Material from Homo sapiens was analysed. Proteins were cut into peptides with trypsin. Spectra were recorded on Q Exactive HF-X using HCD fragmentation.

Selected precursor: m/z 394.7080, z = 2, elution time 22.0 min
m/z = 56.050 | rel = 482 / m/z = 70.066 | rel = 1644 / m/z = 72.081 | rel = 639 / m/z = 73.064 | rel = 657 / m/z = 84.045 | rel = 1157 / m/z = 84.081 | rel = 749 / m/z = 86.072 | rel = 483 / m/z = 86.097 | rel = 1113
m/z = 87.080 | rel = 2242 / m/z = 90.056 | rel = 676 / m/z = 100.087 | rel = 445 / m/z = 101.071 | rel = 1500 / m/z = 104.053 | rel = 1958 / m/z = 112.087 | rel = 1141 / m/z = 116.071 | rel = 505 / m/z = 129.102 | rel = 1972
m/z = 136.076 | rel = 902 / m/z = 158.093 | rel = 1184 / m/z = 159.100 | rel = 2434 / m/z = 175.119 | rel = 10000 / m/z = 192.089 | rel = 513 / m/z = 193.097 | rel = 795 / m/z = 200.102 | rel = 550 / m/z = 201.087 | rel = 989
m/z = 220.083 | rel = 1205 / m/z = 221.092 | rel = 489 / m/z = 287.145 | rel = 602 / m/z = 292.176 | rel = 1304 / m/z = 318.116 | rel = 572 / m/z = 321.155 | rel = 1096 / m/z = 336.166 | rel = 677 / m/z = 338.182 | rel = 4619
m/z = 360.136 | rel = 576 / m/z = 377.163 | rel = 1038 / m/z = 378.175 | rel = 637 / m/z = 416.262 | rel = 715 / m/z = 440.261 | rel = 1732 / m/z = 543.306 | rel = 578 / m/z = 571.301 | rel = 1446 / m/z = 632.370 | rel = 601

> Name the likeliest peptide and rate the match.
SRPVMQA (probable)

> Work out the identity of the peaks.
y1 90.06
b4 440.26
b5 571.30
y2-H2O 200.10
y2-NH3 201.09
a5 543.31
imm. P 70.07
imm. V 72.08
imm. Q-NH3 84.05
imm. Q 101.07
imm. M 104.05
imm. R-NH3 112.09